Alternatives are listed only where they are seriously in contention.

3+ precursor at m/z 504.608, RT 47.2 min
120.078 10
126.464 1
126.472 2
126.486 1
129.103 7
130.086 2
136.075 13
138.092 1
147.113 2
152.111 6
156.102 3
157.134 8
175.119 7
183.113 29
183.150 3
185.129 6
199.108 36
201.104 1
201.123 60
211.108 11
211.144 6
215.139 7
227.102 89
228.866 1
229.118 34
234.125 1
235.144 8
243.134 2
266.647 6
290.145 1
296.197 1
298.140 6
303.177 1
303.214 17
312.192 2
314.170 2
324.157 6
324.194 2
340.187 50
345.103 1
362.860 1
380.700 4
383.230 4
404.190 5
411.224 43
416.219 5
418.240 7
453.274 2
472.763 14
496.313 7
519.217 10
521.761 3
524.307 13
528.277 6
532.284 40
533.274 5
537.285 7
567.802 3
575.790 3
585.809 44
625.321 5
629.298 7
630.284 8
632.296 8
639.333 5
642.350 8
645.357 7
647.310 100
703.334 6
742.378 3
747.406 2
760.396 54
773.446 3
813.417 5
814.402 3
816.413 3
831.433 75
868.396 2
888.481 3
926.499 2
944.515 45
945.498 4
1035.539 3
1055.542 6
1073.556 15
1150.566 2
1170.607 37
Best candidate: EVLPEIAIN[Deamidated]NDRK [almost certain]
Modified residues: deamidation on N9 | Molecular formula: C65H110N18O23 | Calculated mass: 1510.7991 Da | Protein match: Calcineurin-like phosphoesterase domain-containing protein (SMACR_01344, A0A8S8ZXE6) | Position in protein: 396-408 | Residues whose order the peaks leave open: E1-V2
Matched peaks:
129.10,y1-H2O
130.09,y1-NH3
147.11,y1
152.11,y2^2
157.13,internal-IA-CO
183.15,internal-LP-CO
185.13,internal-IA
199.11,internal-PE-CO
201.12,a2
211.11,b2-H2O
211.14,internal-LP
215.14,internal-EI-CO
227.10,internal-PE
229.12,b2
243.13,internal-EI
266.65,y4^2
303.21,y2
314.17,internal-EIA
324.16,y5^2
324.19,b3-H2O
340.19,internal-LPE
345.10,internal-N[Deamidated]ND
380.70,y6^2
411.22,internal-PEIA
416.22,y7^2
418.24,y3
453.27,internal-LPEI
472.76,y8^2
524.31,internal-PEIAI
528.28,y9-H2O^2
532.28,y4
537.29,y9^2
585.81,y10^2
629.30,y5-H2O
630.28,y5-NH3
639.33,internal-PEIAIN[Deamidated]
642.35,y11^2
647.31,y5
742.38,y6-H2O
760.40,y6
813.42,y7-H2O
814.40,y7-NH3
831.43,y7
926.50,y8-H2O
944.52,y8
1055.54,y9-H2O
1073.56,y9
1170.61,y10

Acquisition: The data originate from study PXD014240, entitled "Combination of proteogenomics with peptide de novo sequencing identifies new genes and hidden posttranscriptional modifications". The sample material stems from Sordaria macrospora. The sample: strain: R19027 (wild type); genotype: wild type; genome: PRJNA391581; material: mycelium; time: 7 days; medium: BMM liquid medium; method: trypsin digestion, pH 8. The digestion used trypsin.